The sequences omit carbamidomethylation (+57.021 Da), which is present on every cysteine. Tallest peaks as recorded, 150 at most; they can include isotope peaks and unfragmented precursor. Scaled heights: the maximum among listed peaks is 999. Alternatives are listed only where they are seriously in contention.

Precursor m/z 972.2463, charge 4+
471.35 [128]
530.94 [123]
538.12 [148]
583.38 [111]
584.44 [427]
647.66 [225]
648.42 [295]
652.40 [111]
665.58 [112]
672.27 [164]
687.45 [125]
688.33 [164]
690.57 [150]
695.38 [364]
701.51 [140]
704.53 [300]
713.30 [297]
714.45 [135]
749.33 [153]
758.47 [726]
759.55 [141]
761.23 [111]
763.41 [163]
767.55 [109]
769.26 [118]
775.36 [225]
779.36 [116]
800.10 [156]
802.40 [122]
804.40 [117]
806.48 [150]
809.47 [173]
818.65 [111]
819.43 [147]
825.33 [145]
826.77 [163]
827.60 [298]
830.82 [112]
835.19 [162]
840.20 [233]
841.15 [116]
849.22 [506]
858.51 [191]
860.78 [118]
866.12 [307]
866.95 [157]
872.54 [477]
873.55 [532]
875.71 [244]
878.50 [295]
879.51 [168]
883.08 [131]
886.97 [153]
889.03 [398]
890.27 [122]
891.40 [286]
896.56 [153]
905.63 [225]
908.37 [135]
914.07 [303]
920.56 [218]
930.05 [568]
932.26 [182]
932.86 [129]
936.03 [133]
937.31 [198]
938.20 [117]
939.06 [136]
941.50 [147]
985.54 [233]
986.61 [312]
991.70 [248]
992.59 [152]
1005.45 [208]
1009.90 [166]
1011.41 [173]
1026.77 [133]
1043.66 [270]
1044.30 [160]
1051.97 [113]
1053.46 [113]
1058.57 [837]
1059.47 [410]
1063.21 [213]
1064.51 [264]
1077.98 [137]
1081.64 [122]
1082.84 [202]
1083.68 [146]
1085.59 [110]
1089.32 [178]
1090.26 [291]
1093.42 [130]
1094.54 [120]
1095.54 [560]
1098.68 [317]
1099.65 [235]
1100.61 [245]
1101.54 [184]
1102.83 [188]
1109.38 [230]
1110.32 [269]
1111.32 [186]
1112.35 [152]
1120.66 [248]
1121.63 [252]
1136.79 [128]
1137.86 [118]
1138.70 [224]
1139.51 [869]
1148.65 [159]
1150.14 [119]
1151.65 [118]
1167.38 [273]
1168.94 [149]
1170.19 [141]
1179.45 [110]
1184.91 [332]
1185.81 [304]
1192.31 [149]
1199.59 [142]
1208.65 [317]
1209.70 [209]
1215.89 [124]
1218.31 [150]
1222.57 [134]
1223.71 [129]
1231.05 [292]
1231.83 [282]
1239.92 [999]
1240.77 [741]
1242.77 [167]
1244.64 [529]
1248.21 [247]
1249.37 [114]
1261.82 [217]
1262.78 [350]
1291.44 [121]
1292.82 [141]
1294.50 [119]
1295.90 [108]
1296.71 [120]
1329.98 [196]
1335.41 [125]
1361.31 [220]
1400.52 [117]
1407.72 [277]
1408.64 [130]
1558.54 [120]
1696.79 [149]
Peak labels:
y(7)	701.51
y(8)	758.47
y(9)	872.54
y(10)	985.54
y(11)	1098.68
y(12)	1261.82
y(16)	1696.79
y(16)^2	849.22
y(20)^2	1082.84
y(23)^2	1239.92
y(29)^3	1058.57
y(32)^3	1184.91
b(5)	584.44
b(6)	713.30
b(8)	941.50
b(11)	1294.50
b(12)	1407.72
b(12)^2	704.53
b(21)^2	1208.65
b(4) or b(8)^2	471.35
b(16)^2 or b(24)^3	930.05
b(6) 13C	714.45
y(8) 13C	759.55
y(11) 13C	1099.65
b(12) 13C	1408.64
Ranking:
1. SFVHLEPMSHELPCGHTQTVQAHYILNGGTLLGLK isolated at M+1 | toss-up
2. SFVHLEPMSHELPCGHTQTVQAHYILN(deam)GGTLLGLK | long shot
Protein: Alpha-2-macroglobulin (A2M, P01023)
Protein positions: 457-491
Protein's organism: Homo sapiens
Observed mass: 3884.956 Da (M+1 peak)

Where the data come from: The specimen is from Homo sapiens. Digestion was done with trypsin. Instrument used: LTQ Orbitrap Velos. Fragmentation used: CID. Fragment m/z values are accurate only to about 0.5.